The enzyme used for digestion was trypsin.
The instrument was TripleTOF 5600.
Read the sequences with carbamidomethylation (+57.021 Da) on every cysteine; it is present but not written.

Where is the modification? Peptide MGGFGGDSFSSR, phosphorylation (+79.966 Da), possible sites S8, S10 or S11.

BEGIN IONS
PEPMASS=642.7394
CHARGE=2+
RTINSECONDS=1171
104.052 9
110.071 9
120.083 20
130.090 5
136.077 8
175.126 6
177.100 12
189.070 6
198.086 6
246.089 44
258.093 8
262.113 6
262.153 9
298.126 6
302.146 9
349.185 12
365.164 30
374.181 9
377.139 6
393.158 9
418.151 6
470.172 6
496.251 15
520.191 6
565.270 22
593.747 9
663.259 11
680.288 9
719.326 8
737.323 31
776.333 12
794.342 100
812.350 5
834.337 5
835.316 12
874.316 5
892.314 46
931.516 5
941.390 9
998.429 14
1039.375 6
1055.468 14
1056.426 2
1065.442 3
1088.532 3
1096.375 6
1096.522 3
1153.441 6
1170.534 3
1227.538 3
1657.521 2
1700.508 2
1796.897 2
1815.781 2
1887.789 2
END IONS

A modification at S8 accounts for y3 at 349.185 and y4 at 496.251, whereas one at S10 does not. S8, not S11, is consistent with y2 at 262.153, y3 at 349.185 and y4 at 496.251. Site = S8; peptide = MGGFGGDS(+79.97)FSSR.

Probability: 98%
Peak labels:
104.052  immonium M
120.083  immonium F
189.070  b2
246.089  b3
262.153  y2
349.185  y3
365.164  a4
393.158  b4
418.151  y7^2
496.251  y4
520.191  y9^2
565.270  y5-98
593.747  parent-98^2
663.259  y5
680.288  y6-98
737.323  y7-98
794.342  y8-98
874.316  y8-18
892.314  y8
998.429  y10-98
1039.375  y9
1055.468  y11-98
1153.441  y11